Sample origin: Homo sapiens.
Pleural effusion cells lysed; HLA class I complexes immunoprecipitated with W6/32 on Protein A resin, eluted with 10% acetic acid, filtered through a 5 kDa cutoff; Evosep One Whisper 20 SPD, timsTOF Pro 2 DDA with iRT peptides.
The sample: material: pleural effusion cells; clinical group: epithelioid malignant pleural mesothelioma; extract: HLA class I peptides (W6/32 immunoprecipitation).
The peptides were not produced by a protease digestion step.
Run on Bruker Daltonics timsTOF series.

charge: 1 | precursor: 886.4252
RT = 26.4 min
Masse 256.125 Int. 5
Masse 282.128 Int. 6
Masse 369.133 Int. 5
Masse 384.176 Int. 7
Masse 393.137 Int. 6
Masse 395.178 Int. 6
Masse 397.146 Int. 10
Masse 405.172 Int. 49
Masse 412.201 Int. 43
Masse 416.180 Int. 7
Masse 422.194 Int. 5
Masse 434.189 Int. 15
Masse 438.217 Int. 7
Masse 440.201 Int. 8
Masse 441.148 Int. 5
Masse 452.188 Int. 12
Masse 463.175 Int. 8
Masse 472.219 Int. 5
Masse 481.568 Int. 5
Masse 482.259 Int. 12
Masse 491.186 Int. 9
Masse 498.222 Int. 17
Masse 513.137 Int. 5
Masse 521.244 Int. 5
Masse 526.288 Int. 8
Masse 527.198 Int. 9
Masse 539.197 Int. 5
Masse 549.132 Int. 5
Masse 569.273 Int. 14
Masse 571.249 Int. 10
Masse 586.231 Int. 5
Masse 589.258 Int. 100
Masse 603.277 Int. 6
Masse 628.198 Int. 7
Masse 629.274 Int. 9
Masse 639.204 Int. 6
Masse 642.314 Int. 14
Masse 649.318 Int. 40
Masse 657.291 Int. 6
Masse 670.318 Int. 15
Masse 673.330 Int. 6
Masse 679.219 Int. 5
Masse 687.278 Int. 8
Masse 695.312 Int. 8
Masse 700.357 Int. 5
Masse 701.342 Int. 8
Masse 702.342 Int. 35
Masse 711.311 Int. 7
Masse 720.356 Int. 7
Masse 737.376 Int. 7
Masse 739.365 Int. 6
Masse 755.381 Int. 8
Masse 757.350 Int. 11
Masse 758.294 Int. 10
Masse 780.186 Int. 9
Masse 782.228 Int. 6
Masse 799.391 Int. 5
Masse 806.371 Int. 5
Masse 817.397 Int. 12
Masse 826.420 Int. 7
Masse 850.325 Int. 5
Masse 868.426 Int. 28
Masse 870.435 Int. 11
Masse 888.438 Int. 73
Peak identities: 405.17 is y4; 589.26 is y6 +PS; 702.34 is y7 +L; 799.39 is y8 +P; 482.26 is b5; 737.38 is b8 +PSA; 571.25 is y6-18; 868.43 is precursor-18; 256.13 is internal-PSA
Proposed peptides:
- SPLPSPSAM [99%]
Elemental formula: C38H63N9O13S | Theoretical neutral mass: 885.4266 Da | Precursor error: -9.8 ppm | Matched intensity: 31% | Protein's organism: Homo sapiens | Observed mass: 885.418 Da | Order taken from the database: P4-S5, P6-A8